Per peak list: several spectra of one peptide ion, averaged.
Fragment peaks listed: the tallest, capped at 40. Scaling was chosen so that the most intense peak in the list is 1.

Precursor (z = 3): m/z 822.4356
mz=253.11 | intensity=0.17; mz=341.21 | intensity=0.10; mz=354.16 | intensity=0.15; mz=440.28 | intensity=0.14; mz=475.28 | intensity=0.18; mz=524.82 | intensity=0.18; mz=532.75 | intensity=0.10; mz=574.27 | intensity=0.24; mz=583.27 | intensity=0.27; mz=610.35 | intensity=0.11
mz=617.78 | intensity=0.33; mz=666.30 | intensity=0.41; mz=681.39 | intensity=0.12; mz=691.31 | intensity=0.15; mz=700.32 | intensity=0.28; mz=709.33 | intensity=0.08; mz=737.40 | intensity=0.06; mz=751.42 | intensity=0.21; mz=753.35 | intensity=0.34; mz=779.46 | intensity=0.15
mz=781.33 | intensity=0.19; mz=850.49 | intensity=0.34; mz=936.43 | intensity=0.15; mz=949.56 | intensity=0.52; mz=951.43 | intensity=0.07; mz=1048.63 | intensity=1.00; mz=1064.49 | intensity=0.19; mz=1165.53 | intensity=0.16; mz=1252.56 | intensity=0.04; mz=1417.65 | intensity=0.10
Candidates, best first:
- VGLVAPVDVVVPPGNTGLDPSQTSF 90%
Modifications: none; Chemical formula: C111H177N27O36; Monoisotopic mass: 2464.2850 Da; Explained intensity: 52%; Species: Zea mays; Order taken from the database: V1-A5, P6-D8, P12-T16, G17-L18, P20-Q22, S24-F25
Peak identities:
253.11: y(2)
354.16: y(3)
666.30: y(6)
781.33: y(7)
951.43: y(9)
1417.65: y(14)
440.28: b(5)
751.42: b(8)
850.49: b(9)
949.56: b(10)
1048.63: b(11)
341.21: internal-GLVA

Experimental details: Taxon: Zea mays. The experiment used CID for fragmentation.